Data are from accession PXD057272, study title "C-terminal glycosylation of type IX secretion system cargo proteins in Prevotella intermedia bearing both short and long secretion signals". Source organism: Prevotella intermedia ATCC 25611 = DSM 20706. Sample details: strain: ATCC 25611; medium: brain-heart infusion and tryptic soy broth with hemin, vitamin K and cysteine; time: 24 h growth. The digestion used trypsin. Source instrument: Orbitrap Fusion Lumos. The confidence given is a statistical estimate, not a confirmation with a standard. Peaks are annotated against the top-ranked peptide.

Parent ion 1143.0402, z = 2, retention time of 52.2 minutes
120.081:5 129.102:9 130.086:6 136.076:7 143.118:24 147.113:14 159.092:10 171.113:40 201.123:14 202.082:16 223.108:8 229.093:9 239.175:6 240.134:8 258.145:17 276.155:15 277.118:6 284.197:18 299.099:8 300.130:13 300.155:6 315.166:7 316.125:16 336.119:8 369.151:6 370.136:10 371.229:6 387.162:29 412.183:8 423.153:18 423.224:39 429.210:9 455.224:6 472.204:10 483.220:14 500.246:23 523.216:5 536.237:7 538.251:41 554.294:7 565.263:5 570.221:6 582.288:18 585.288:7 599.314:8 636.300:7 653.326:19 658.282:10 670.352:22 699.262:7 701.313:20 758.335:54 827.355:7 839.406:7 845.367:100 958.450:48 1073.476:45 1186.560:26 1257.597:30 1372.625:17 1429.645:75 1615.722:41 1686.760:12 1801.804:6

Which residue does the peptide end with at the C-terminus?
K, lysine.

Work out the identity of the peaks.
147.113 y1 +K; 276.155 y2 +E; 423.224 y3 +F; 538.251 y4 +D; 701.313 y5 +Y; 758.335 y6 +G; 845.367 y7 +S; 958.450 y8 +I; 1073.476 y9 +D; 1186.560 y10 +L; 1257.597 y11 +A; 1372.625 y12 +D; 1429.645 y13 +G; 1615.722 y14 +W; 1686.760 y15 +A; 171.113 b2 +AV; 284.197 b3 +L; 371.229 b4 +S; 599.314 b6 +NN; 670.352 b7 +A; 129.102 y1-H2O; 130.086 y1-NH3; 258.145 y2-H2O; 827.355 y7-H2O; 582.288 b6-NH3; 653.326 b7-NH3; 839.406 b8-NH3; 143.118 a2; 201.123 internal-LS; 202.082 internal-SN; 229.093 internal-NN; 277.118 internal-FE; 300.130 internal-NNA; 300.155 internal-DAL; 315.166 internal-LSN; 316.125 internal-SNN; 336.119 internal-GYD; 387.162 internal-SNNA; 423.153 internal-SGYD; 429.210 internal-LSNN; 120.081 immonium F; 136.076 immonium Y; 159.092 immonium W

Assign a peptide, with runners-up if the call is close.
  AVLSNNAWGDALDISGYDFEK (confidence 0.99)